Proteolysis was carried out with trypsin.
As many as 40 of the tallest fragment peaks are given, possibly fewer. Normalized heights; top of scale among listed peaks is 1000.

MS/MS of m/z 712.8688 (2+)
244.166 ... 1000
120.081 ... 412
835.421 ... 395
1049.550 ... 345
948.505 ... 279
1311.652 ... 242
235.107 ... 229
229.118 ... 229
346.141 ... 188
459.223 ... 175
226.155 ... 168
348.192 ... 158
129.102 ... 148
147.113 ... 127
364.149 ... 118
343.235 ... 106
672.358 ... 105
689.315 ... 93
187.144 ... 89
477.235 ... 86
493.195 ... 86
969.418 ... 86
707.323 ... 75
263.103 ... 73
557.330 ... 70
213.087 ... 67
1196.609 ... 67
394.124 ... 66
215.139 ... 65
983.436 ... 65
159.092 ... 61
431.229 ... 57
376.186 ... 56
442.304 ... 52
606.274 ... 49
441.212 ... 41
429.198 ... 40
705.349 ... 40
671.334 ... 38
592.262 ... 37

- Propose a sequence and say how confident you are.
  IN[Deamidated]FTLYDDVVPK (very high)

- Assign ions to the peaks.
  120.081  immonium F
129.102  y1-H2O
147.113  y1
187.144  int(TL-CO)
215.139  int(TL)
226.155  y2-H2O
229.118  b2
235.107  int(N[Deamidated]F-CO)
244.166  y2
263.103  int(N[Deamidated]F)
343.235  y3
346.141  int(N[Deamidated]FT-H2O)
348.192  a3
364.149  int(N[Deamidated]FT)
376.186  b3
394.124  int(YDD)
429.198  int(DDVV)
442.304  y4
459.223  b4-H2O
477.235  b4
493.195  int(YDDV)
557.330  y5
672.358  y6
835.421  y7
948.505  y8
983.436  b8
1049.550  y9
1311.652  y11